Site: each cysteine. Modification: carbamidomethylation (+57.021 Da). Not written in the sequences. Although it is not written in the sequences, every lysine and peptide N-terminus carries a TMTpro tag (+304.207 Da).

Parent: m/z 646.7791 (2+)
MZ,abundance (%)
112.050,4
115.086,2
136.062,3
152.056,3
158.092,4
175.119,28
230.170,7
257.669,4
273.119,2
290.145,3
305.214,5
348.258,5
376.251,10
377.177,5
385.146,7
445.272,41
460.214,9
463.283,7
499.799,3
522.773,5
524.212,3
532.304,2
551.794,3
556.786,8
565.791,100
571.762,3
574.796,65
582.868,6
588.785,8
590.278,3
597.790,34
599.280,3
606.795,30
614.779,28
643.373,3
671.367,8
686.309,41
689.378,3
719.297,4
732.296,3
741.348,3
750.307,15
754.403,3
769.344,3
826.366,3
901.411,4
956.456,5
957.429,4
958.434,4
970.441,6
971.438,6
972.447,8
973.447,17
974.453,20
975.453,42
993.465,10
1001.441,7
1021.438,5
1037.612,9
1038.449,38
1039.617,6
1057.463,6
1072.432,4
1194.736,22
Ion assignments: 175.119: y_1 +R, 290.145: y_2 +D, 377.177: y_3 +S, 524.212: y_4 +M[Oxidation], 750.307: y_6 +PE, 376.251: b_1 +A, 769.344: b_4 +S[Phospho]PE, 158.092: y_1-NH3, 273.119: y_2-NH3, 460.214: y_4-CH4SO, 686.309: y_6-CH4SO, 732.296: y_6-H2O, 445.272: b_2-H3PO4, 671.367: b_4-H3PO4, 348.258: a_1, 741.348: a_4, 597.790: precursor-H3PO4++, 614.779: precursor-CH4SO++, 305.214: tag ion
Candidate: AS[Phospho]PEM[Oxidation]SDR
Est. probability: 99%
Chemical formula: C42[13C]7H83N12[15N]2O22PS
Mass error: -0.3 ppm
Bond coverage: 6 of 7
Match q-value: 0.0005
Protein match: ELKS/Rab6-interacting/CAST family member 1 (Erc1, Q99MI1)
Residues: 729-736
Stretches of unproven order: P3-E4

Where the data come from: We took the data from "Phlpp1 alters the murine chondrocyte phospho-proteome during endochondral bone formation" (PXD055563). Taxonomy: Mus musculus. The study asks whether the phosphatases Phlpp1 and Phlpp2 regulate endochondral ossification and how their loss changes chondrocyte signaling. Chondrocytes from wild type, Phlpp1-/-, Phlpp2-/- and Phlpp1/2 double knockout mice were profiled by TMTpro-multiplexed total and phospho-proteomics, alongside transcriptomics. The sample: material: chondrocytes; extract: phosphopeptide enriched (Fe-NTA); fraction: 12. Digestion was done with trypsin. Instrument of acquisition: Orbitrap Fusion Lumos.